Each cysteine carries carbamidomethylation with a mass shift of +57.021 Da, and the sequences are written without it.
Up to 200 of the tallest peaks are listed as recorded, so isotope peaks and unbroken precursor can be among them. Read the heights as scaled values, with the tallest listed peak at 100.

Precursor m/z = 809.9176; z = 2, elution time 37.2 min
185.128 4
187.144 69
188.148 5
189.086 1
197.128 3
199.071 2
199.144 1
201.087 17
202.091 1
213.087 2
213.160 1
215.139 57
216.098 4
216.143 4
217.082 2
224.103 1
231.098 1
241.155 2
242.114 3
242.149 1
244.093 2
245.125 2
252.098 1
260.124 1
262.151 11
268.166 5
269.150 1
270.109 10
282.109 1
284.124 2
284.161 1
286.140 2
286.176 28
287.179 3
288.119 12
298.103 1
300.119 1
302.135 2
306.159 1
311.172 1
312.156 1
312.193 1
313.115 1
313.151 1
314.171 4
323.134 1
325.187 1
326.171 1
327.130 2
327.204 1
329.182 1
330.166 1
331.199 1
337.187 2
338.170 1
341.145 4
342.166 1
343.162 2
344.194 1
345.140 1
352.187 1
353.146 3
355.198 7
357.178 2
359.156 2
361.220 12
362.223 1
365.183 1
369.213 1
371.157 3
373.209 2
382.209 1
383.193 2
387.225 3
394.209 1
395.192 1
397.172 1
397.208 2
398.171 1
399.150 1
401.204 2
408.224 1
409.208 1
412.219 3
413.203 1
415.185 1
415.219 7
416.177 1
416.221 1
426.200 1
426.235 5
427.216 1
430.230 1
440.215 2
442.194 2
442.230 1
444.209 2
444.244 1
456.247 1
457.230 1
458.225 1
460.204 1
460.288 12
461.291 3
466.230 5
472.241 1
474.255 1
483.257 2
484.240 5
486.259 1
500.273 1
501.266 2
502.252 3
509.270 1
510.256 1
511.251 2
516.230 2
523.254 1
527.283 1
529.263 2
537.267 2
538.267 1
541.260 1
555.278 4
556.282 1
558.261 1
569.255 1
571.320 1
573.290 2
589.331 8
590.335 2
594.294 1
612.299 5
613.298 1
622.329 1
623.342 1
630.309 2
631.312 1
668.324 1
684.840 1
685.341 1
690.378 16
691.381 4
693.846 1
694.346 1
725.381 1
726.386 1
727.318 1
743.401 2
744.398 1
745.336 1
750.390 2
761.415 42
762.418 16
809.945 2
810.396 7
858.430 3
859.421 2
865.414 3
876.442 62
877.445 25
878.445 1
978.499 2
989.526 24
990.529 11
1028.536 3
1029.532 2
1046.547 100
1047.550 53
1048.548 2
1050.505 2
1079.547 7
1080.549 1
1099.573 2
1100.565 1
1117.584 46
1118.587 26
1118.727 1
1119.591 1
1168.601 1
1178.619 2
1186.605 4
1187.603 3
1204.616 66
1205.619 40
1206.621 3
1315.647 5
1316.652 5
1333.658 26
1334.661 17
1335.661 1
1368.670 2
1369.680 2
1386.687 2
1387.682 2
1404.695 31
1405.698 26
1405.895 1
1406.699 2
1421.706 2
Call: TLAESAGLDATEVVSR
Match confidence: 99%
Not ruled out: nothing close
Formula: C67H115N19O27
Protein: T-complex protein 1 subunit theta-like protein (CTHT_0026160, G0S6B5)
Residues: 451-466
Organism: Chaetomium thermophilum
Observed mass: 1617.821 Da
Fragment matches: LA internal 185.128, a2 187.144, a2 M+1 188.148, ES-28 internal 189.086, b2-18 197.128, ES-18 internal 199.071, AE internal 201.087, AE internal M+1 202.091, TE-18 internal 213.087, b2 215.139, SAG internal 216.098, b2 M+1 216.143, ES internal 217.082, TE internal 231.098, AGL internal 242.149, y2-17 245.125, y2 262.151, b3-18 268.166, AES-18 internal 270.109, ATE-18 internal 284.124, GLD internal 286.140, b3 286.176, b3 M+1 287.179, AES internal 288.119, ATE internal 302.135, TEV-18 internal 312.156, SAGL internal 329.182, TEV internal 330.166, y3-17 344.194, ESAG internal 345.140, AGLD internal 357.178, AESA internal 359.156, y3 361.220, y3 M+1 362.223, a4 387.225, b4-18 397.208, LAES internal 401.204, b4 415.219, b4 M+1 416.221, y4 460.288, y4 M+1 461.291, a5 474.255, b5-18 484.240, y9-18^2 486.259, b5 502.252, b6-18 555.278, b6-18 M+1 556.282, y5-18 571.320, b6 573.290, y5 589.331, y5 M+1 590.335, y12-17^2 594.294, b7-18 612.299, b7-18 M+1 613.298, b7 630.309, b7 M+1 631.312, y6 690.378, y6 M+1 691.381, y14-18^2 693.846, y14-18^2 M+1 694.346, b8-18 725.381, b8-18 M+1 726.386, y15-18^2 750.390, y7 761.415, y7 M+1 762.418, y8-17 859.421, y8 876.442, y8 M+1 877.445, y8 M+2 878.445, y9 989.526, y9 M+1 990.529, y10-18 1028.536, y10-18 M+1 1029.532, y10 1046.547, y10 M+1 1047.550, y10 M+2 1048.548, y11-18 1099.573, y11 1117.584, y11 M+1 1118.587, y11 M+2 1119.591, y12-18 1186.605, y12-18 M+1 1187.603, y12 1204.616, y12 M+1 1205.619, y12 M+2 1206.621, y13-18 1315.647, y13-18 M+1 1316.652, y13 1333.658, y13 M+1 1334.661, y13 M+2 1335.661, y14-18 1386.687, y14-18 M+1 1387.682, y14 1404.695, y14 M+1 1405.698, y14 M+2 1406.699
Probable co-eluting peptide: VVDQVTLDQVYGGAR (2+, m/z 810.42): b2 199.144, b3 314.171, b4 442.230, y6 622.329, y8 865.414, y9 978.499, y10 1079.547, y11 1178.619, y13 1421.706

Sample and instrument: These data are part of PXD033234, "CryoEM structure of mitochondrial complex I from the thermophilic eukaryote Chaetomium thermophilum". Sample: Thermochaetoides thermophila. Enzyme: trypsin. Spectra were recorded on Orbitrap Fusion Lumos using HCD fragmentation.